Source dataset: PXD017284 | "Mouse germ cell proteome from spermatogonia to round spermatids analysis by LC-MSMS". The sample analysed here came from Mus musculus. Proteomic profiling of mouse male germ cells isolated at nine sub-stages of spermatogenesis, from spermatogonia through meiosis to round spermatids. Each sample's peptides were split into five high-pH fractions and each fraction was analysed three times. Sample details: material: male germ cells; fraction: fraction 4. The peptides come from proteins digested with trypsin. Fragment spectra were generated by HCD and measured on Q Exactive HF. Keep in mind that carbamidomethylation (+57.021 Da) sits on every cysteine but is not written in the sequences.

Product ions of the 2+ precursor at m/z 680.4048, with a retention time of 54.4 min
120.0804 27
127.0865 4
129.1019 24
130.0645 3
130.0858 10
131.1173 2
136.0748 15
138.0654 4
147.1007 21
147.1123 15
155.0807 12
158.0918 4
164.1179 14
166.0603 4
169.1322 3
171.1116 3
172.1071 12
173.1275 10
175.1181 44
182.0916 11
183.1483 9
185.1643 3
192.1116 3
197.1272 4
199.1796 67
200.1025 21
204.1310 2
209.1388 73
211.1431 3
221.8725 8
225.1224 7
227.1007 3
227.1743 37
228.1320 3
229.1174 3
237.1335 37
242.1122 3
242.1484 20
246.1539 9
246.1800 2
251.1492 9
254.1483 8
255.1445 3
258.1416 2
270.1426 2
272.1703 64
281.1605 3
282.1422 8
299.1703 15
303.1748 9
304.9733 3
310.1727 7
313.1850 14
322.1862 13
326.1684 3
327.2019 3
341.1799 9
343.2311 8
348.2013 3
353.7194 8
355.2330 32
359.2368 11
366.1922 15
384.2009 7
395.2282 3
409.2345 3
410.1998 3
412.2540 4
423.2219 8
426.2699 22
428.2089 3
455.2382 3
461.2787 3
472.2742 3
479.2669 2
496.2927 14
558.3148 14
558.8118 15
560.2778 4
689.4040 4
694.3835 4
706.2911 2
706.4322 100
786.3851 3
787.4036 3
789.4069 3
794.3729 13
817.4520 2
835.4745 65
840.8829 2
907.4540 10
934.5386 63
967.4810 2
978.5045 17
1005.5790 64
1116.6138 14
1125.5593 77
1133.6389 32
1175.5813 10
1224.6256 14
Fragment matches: y1 +R 175.1181; y2 +A 246.1539; y3 +L 359.2368; y4 +H 496.2927; y6 +PI 706.4322; y6++ 353.7194; y7 +E 835.4745; y8 +V 934.5386; y9 +A 1005.5790; y10 +Q 1133.6389; b2 +LL 227.1743; b3 +Q 355.2330; b4 +A 426.2699; y1-NH3 158.0918; y4-NH3 479.2669; y6-NH3 689.4040; y7-H2O++ 409.2345; y10-NH3 1116.6138; y10-H2O++ 558.3148; y10-NH3++ 558.8118; a2 199.1796; internal AV 171.1116; internal QA-CO 172.1071; internal PI-CO 183.1483; internal QA 200.1025; internal PI 211.1431; internal EP 227.1007; internal VE 229.1174; internal LQ 242.1484; internal IH 251.1492; internal QAV 299.1703; internal LQA 313.1850; internal HLA 322.1862; internal VEP 326.1684; internal PIH 348.2013; internal LQAV 412.2540; internal QAVE 428.2089
Ranked matches:
1. LLQAVEPIHLAR 99%
Mods: none; Precursor mass error: -6.2 ppm; Matched intensity: 53%; Bond coverage: 9 of 11; From protein: 26S proteasome non-ATPase regulatory subunit 5 (Psmd5, Q8BJY1); Taxon: Mus musculus; Measured neutral mass: 1358.795 Da; Order not fixed by the main ion series: P7-I8